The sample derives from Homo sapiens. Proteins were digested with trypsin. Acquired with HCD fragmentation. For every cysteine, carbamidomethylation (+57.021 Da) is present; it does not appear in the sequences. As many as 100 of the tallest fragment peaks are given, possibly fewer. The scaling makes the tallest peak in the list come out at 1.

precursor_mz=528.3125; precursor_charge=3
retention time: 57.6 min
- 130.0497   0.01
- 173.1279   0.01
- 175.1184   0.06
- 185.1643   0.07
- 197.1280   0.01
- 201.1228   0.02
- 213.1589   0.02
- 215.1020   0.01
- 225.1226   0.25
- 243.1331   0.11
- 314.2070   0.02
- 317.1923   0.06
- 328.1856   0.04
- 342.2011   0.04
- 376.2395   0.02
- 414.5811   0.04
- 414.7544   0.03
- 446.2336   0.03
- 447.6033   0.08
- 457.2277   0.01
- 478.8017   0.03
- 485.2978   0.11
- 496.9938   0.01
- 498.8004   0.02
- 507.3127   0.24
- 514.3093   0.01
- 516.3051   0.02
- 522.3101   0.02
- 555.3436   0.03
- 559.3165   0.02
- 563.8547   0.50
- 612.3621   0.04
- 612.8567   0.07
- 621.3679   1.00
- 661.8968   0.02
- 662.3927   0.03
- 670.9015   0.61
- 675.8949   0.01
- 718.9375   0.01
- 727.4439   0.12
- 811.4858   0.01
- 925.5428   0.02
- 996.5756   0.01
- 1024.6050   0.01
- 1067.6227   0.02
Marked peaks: 130.0497 b1; 175.1184 y1; 185.1643 int LV-CO; 213.1589 int LV; 215.1020 int VD; 225.1226 b2-H2O; 243.1331 b2; 314.2070 a3; 317.1923 y3; 328.1856 int LVD; 342.2011 b3; 414.5811 y11³⁺; 414.7544 y7²⁺; 446.2336 y4; 447.6033 y12³⁺; 457.2277 b4; 478.8017 y8²⁺; 485.2978 y13³⁺; 498.8004 y9-NH3²⁺; 507.3127 y9²⁺; 522.3101 precursor-H2O³⁺; 555.3436 y10-NH3²⁺; 559.3165 y5; 563.8547 y10²⁺; 612.3621 y11-H2O²⁺; 612.8567 y11-NH3²⁺; 621.3679 y11²⁺; 661.8968 y12-H2O²⁺; 662.3927 y12-NH3²⁺; 670.9015 y12²⁺; 718.9375 y13-NH3²⁺; 727.4439 y13²⁺; 1024.6050 b9
ID: (ac)-SLVDLGKRLLEAAR [0.99]
Mods: acetylation on the N-terminus
Mass error: -2.9 ppm
Bond coverage: 11 of 13
Source protein: GA-binding protein subunit beta-2 (GABPB2, Q8TAK5)
Location: 2-15
Species: Homo sapiens
Observed mass: 1581.916 Da
Stretches of unproven order: R8-L9